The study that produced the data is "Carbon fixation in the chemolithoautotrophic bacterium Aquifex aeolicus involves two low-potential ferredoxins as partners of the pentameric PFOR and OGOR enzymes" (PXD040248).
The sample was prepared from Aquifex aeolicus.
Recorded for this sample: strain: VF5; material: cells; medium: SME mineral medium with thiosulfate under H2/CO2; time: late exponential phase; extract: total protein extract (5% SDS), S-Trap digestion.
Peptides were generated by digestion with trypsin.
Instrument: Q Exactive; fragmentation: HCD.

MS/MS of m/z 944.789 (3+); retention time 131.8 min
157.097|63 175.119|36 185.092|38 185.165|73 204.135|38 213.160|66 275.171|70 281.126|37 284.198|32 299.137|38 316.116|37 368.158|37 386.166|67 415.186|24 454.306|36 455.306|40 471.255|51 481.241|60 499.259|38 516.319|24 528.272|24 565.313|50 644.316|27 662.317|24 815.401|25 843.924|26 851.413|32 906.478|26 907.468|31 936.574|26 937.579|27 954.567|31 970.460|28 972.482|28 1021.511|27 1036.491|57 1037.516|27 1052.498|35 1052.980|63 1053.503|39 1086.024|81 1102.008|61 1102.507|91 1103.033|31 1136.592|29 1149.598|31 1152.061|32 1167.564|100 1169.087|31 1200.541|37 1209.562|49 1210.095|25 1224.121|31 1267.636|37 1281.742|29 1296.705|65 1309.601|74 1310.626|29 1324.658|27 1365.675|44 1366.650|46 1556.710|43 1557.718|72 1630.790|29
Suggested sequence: SPNSLYVEELATYSEKDQFDQIAGK
Estimated probability: 99%
Next best: none
Formula: C125H190N30O45 | Explained intensity: 40% | Bonds covered: 15 of 24 | From protein: Argininosuccinate synthase (argG, O67213) | Residues the ladder does not order: S1-P2, L10-A11, T12-Y13, S14-E15, Q18-D20, Q21-I22, G24-K25
Labelled peaks:
a2	157.10
b2	185.09
y2	204.14
y3	275.17
b3-18	281.13
b3	299.14
b4-18	368.16
b4	386.17
b5-18	481.24
b5	499.26
y5	516.32
b6-18	644.32
b6	662.32
y14^2+	815.40
y8	906.48
y16^2+	907.47
y9	1021.51
y18^2+	1036.49
y19^2+	1086.02
y10	1149.60
y20^2+	1167.56
y21^2+	1224.12
y22^2+	1267.64
y23^2+	1324.66
y12	1365.68